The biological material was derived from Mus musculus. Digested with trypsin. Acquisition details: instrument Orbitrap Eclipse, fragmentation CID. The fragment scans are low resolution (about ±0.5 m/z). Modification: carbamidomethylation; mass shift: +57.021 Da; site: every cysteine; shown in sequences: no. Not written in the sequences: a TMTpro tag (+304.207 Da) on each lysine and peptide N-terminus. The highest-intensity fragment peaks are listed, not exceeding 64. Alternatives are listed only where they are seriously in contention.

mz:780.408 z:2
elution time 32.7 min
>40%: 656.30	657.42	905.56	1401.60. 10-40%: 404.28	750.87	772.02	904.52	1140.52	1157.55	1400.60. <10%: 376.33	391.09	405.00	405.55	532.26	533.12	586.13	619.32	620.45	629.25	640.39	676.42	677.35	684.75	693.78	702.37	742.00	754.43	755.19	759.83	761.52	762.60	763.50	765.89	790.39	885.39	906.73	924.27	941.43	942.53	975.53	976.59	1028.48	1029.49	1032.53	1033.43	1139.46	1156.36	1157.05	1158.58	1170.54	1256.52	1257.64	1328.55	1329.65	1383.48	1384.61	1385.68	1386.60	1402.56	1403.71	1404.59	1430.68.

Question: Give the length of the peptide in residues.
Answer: Residues: 12.

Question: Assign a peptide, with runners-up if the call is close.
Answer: VQSGLDAGHSER
Probability correct: 0.99

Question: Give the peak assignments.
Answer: y6 656.30, y10 1028.48, b1 404.28, b2 532.26, b3 619.32, b4 676.42, b6 904.52, b7 975.53, b8 1032.53, b10 1256.52, b11 1385.68, y11-NH3 1139.46, a1 376.33, b2 M+1 533.12

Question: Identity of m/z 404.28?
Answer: Ion: b1. m/z: 404.28. Corresponds to the first residue (V), charge 1+.

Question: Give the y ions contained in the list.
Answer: y6 and y10.

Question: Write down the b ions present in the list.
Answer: b1, b2, b3, b4, b6, b7, b8, b10 and b11.